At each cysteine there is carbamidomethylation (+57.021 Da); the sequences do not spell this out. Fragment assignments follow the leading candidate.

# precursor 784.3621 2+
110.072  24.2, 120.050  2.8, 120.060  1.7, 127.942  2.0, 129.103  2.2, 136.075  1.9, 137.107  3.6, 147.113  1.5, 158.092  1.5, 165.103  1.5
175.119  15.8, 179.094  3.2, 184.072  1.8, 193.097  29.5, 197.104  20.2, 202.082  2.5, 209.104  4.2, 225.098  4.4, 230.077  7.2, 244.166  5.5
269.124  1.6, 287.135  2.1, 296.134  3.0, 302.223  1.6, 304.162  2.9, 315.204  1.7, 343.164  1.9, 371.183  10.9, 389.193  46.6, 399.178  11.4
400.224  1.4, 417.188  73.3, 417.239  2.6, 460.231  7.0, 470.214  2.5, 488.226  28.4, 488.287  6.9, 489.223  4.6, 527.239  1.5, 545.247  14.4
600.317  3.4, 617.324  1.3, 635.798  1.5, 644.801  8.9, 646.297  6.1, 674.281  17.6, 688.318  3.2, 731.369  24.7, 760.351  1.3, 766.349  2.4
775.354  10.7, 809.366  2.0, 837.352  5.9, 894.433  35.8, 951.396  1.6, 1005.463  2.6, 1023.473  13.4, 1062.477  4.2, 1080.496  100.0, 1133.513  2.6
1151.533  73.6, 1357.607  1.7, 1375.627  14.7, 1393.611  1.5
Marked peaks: no assignments
Candidates: unidentified

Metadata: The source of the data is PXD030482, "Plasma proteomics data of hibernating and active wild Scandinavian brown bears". In terms of species, the sample is from Ursus arctos arctos. Sample details: material: blood plasma (EDTA); extract: 50K MWCO filter permeate. The peptides come from proteins digested with trypsin. Acquired on Q Exactive HF with HCD.